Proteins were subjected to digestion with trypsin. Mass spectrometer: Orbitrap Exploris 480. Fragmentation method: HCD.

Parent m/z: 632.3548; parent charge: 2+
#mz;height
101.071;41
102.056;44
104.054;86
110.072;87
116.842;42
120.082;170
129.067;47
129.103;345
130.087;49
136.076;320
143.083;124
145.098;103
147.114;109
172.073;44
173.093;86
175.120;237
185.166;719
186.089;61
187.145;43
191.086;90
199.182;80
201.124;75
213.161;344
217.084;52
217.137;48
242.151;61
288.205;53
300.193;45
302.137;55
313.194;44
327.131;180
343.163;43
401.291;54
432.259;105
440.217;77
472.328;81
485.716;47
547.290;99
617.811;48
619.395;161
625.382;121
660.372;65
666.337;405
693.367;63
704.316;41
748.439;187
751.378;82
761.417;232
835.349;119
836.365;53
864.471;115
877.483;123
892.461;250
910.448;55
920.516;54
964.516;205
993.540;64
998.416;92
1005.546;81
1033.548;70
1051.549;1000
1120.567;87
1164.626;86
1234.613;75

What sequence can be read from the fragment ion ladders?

The neutral mass is 1262.695 Da for the 2+ precursor at m/z 632.3548.

The y ladder begins at 19.018 (water plus a proton) and is read from the C-terminus:
y1 175.120: +156.102 = R
y2 288.205: +113.085 = L/I
y3 401.291: +113.086 = L/I
y4 472.328: +71.037 = A
y5 619.395: +147.067 = F
y6 748.439: +129.044 = E
y7 877.483: +129.044 = E
y8 964.516: +87.033 = S
y9 1051.549: +87.033 = S
y10 1164.626: +113.077 = L/I
Interval from the last y ion to the full peptide (MH+): 99.08 = V

Reading from the N-terminal end, the b series starts at a proton (1.007):
b2 213.161: +212.154 = a gap, perhaps L/I + V
b3 300.193: +87.032 = S

The peptide matched here is VLSSEEFALLR; its mass is calculated as 1262.687 Da. These steps cannot tell L from I.

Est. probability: 0.99
Assignments: 102.056 is immonium E; 120.082 is immonium F; 175.120 is y1; 185.166 is a2; 201.124 is internal LS; 213.161 is b2; 217.084 is internal SE; 288.205 is y2; 300.193 is b3; 401.291 is y3; 472.328 is y4; 619.395 is y5; 748.439 is y6; 877.483 is y7; 964.516 is y8; 1033.548 is y9-H2O; 1051.549 is y9; 1164.626 is y10